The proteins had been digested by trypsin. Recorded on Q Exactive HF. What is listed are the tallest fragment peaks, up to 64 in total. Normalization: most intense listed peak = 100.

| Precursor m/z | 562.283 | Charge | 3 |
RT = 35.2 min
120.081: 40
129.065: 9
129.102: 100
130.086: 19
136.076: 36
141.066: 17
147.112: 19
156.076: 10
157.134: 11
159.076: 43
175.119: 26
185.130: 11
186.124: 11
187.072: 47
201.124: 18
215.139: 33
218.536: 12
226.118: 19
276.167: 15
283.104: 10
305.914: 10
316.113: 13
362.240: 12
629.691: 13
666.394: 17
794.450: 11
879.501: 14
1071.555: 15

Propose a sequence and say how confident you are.
* GEEVAQYNGAYKVTR: 99%

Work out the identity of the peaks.
175.12 y1, 276.17 y2, 666.39 y5, 794.45 y7, 1071.56 y9, 187.07 b2, 316.11 b3, 159.08 a2, 136.08 Imm-Y